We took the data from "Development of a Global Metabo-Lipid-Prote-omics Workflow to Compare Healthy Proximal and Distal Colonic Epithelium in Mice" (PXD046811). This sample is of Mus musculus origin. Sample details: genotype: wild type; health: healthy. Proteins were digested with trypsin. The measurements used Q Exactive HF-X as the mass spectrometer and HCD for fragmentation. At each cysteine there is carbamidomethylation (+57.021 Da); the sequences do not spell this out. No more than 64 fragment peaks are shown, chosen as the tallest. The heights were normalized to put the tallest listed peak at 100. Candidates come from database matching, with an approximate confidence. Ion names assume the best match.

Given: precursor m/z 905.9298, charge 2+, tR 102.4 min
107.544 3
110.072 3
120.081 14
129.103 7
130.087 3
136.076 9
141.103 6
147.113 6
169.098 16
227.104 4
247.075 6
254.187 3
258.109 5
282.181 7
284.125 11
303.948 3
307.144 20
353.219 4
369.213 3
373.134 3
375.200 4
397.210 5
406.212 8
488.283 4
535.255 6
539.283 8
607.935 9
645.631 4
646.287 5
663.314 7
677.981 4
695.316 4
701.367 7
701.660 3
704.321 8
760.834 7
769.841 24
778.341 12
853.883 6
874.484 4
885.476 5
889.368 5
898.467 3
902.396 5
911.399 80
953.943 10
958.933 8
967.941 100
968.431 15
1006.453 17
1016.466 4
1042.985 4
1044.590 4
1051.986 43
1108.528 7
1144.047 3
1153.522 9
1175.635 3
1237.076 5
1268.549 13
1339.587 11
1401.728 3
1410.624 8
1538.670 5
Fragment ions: 147.113 is y1 | 375.200 is y3 | 488.283 is y4 | 874.484 is y7 | 1044.590 is y9 | 1175.635 is y10 | 1401.728 is y12 | 701.367 is y12++ | 247.075 is b2 | 129.103 is y1-H2O | 130.087 is y1-NH3 | 136.076 is immonium Y
Sequences that fit:
#1 MDYPEMGICIIINNK (fairly high)
Elemental formula: C78H127N19O24S3
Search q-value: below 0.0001
Protein match: Caspase-3 (Casp3, P70677)
Residues: 39-53
Protein's organism: Mus musculus
Measured neutral mass: 1809.845 Da